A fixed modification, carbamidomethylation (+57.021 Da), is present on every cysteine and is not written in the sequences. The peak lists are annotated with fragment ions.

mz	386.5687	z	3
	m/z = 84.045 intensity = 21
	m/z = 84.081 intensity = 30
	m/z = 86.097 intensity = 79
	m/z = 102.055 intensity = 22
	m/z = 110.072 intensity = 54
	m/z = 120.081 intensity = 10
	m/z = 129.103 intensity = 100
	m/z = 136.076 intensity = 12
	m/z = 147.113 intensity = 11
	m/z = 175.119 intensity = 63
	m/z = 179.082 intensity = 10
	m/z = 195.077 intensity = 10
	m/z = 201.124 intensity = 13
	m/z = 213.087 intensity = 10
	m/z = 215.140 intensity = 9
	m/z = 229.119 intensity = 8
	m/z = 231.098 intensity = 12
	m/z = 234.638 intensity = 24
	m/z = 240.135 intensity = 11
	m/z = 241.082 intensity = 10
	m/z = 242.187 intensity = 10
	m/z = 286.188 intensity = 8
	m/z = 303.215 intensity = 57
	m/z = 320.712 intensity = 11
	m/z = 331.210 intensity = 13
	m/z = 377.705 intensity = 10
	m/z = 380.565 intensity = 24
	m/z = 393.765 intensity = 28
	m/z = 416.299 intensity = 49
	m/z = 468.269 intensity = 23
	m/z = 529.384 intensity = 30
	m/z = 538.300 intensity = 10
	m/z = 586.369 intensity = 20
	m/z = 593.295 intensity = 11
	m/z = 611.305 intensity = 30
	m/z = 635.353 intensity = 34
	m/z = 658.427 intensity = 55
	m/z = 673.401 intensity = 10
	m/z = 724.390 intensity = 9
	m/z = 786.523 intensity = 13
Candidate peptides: unidentified
Precursor neutral mass: 1156.684 Da

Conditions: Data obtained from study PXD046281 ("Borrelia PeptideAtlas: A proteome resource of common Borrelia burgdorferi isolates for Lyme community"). The specimen is from Borreliella burgdorferi. The sample: run type: fraction series; strain: B31-5A4; extract: total proteome, high pH reversed-phase fractionation; fraction: fraction 14.